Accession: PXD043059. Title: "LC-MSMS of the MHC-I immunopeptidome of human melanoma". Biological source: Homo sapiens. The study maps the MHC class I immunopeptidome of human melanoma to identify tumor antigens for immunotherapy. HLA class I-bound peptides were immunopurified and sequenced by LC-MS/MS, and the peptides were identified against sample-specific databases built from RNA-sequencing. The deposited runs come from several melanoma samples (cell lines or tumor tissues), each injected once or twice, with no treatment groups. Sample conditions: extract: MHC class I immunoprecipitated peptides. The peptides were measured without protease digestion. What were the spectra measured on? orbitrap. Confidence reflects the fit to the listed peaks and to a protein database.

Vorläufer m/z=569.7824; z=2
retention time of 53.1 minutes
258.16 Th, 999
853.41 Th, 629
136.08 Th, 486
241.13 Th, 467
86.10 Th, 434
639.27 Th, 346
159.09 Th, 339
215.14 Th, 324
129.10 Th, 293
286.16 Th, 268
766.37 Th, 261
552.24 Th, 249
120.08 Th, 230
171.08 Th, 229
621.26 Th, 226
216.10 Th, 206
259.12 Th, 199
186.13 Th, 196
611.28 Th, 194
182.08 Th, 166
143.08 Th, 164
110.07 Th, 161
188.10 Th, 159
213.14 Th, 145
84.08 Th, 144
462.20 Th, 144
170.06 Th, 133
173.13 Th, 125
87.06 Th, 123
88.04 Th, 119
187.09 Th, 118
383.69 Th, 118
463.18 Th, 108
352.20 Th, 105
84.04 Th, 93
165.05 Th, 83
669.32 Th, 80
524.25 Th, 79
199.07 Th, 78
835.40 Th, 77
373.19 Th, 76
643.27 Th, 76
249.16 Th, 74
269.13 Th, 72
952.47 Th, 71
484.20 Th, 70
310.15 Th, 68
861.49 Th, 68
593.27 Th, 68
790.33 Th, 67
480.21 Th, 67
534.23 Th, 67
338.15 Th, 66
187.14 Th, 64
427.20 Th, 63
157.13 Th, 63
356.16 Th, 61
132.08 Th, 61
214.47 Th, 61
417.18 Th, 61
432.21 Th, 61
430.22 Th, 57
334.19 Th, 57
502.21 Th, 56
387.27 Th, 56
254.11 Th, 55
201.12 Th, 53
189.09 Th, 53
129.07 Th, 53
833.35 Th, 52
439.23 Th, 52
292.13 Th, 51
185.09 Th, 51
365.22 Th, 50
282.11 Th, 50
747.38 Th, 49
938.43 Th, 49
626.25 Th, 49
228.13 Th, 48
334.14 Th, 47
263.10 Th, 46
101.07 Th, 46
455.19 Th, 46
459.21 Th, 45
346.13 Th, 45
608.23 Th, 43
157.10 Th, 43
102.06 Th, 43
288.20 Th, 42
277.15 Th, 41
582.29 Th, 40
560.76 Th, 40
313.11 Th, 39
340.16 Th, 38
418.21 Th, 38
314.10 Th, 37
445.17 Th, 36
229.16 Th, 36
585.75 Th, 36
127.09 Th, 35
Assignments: 215.14 [y2 +PV], 352.20 [y3 +H], 582.29 [y5 +ET], 669.32 [y6 +S], 766.37 [y7 +P], 383.69 [y7++], 853.41 [y8 +S], 427.20 [y8++], 952.47 [y9 +V], 286.16 [b2 +WV], 373.19 [b3 +S], 334.19 [y3-H2O], 835.40 [y8-H2O], 258.16 [a2], 552.24 [int. PSETH], 84.04 [E-H2O immonium], 102.06 [E immonium], 110.07 [H immonium], 159.09 [W immonium]
First choice: WVSPSETHPV
How sure: 99%
Formula: C52H75N13O16
Theoretical neutral mass: 1137.5455 Da
Precursor error: +4.2 ppm
Intensity explained: 33%
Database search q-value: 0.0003
Protein: Rab11 family-interacting protein 1 (RAB11FIP1, Q6WKZ4)
Residues: 1152-1161
Protein's organism: Homo sapiens
Precursor neutral mass: 1137.550 Da
Order not fixed by the main ion series: E6-T7, P9-V10